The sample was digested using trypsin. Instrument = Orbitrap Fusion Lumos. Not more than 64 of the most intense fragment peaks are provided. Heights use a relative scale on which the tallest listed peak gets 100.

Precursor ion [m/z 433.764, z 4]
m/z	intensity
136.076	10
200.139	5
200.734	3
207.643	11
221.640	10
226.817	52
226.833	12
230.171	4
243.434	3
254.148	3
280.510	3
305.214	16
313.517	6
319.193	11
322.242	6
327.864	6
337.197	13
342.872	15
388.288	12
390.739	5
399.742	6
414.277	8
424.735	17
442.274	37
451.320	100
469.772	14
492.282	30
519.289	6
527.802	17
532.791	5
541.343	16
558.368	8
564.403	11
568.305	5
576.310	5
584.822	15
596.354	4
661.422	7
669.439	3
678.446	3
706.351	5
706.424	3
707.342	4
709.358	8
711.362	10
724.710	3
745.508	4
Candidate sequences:
1) HVK(tmtpro)ENAANIK(tmtpro) - firm
Mods: a TMTpro tag on K3 and a TMTpro tag on K10
Formula: C64[13C]14H132N18[15N]4O21
Monoisotopic mass: 1731.0288 Da
Share of listed intensity explained: 40%
Matched peaks: 305.214 -> whole tag; 390.739 -> b4-H2O++; 399.742 -> b4++; 451.320 -> y1; 492.282 -> b6++; 519.289 -> b7-NH3++; 527.802 -> b7++; 564.403 -> y2; 576.310 -> b8-NH3++; 584.822 -> b8++; 661.422 -> y3-NH3; 669.439 -> b3; 678.446 -> y3